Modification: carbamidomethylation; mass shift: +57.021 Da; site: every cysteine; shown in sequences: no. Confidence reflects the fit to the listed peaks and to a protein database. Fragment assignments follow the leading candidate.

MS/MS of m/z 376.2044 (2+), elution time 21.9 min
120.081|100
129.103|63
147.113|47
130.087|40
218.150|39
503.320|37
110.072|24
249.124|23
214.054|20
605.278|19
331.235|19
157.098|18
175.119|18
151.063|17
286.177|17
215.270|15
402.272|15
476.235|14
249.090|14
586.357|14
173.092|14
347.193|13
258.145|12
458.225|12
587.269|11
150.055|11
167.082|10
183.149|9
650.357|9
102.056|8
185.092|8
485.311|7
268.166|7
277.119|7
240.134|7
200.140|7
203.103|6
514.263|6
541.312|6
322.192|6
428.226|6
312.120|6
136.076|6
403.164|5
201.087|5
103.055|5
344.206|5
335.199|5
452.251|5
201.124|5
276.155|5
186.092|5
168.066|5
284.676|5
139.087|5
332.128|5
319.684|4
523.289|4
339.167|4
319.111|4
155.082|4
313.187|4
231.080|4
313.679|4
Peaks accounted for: 147.113 is y1 +K; 218.150 is y2 +A; 331.235 is y3 +L; 402.272 is y4 +A; 503.320 is y5 +T; 650.357 is y6 +M(+15.99); 249.090 is b2 +TM(+15.99); 129.103 is y1-H2O; 130.087 is y1-NH3; 200.140 is y2-H2O; 201.124 is y2-NH3; 485.311 is y5-H2O; 586.357 is y6-CH4SO; 185.092 is b2-CH4SO; 231.080 is b2-H2O; 332.128 is b3-H2O; 403.164 is b4-H2O; 344.206 is precursor-CH4SO++; 268.166 is TAL-H2O internal; 286.177 is TAL internal
Top hit: TM(+15.99)TALAK
Confidence in the match: 0.99
Alternative assignments: none in contention
Elemental formula: C31H58N8O11S; Monoisotopic mass: 750.3946 Da; Mass error: -0.4 ppm; Explained intensity: 43%; Bond coverage: 6 of 6; Observed mass: 750.394 Da

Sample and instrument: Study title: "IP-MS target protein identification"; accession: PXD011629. Sample conditions: material: SDS-PAGE gel band of immunoprecipitate; treatment: immunoprecipitation with monoclonal antibody; extract: antibody pull-down, in-gel digest. Digestion: trypsin. Precursor fragmentation: HCD.